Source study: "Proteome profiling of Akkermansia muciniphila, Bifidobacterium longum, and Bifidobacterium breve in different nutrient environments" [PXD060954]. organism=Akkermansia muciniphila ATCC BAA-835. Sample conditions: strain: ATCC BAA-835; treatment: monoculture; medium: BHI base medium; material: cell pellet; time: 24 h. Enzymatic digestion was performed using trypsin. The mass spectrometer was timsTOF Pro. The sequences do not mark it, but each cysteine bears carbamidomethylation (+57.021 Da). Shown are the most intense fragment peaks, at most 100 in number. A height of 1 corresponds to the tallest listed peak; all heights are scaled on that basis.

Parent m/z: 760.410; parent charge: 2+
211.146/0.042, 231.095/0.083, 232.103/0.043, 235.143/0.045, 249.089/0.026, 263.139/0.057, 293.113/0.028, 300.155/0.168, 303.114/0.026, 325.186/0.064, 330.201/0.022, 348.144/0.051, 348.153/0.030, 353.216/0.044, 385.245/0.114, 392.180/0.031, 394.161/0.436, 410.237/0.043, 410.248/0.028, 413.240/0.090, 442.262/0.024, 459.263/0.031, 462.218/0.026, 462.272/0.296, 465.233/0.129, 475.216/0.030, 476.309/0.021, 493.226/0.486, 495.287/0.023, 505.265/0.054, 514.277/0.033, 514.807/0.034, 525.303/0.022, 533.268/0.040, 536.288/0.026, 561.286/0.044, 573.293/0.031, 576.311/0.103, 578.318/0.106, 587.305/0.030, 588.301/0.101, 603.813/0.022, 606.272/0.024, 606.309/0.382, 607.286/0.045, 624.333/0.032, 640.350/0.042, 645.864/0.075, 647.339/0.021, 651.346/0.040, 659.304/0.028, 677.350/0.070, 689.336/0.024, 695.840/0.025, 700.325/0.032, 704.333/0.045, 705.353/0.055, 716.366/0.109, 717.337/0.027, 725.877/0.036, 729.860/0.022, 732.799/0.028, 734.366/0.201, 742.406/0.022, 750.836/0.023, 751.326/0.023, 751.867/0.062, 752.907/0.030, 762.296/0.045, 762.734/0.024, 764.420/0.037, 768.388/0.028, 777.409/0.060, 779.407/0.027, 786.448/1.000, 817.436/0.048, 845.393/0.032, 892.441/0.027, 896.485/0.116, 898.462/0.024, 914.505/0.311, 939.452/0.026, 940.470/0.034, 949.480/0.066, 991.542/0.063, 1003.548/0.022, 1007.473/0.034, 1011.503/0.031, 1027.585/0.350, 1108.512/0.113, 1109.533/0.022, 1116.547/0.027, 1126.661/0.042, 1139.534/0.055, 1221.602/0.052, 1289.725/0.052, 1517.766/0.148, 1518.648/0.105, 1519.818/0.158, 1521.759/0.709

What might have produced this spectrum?
TEYVLQPINPAFK
Estimated probability: 99%

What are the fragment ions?
b2 (231.095), internal YV-CO (235.143), internal YV (263.139), internal EY (293.113), internal PIN (325.186), internal EYV (392.180), b3 (394.161), y4 (462.272), a4 (465.233), b4-H2O (475.216), b4 (493.226), internal EYVL (505.265), y5 (576.311), a5 (578.318), b5-H2O (588.301), b5 (606.309), b6-H2O (716.366), b6-NH3 (717.337), b6 (734.366), y7 (786.448), y8 (914.505), y9 (1027.585), y10 (1126.661), y11 (1289.725), precursor (1519.818)

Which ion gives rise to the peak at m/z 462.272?
m/z 462.272 is assigned as y4, that is, the last 4 residues (PAFK), charge 1+.

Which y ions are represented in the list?
y4, y5, y7, y8, y9, y10 and y11.

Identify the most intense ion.
m/z 786.448 is y7: the last 7 residues (PINPAFK), charge 1+.

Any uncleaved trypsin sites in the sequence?
It has none.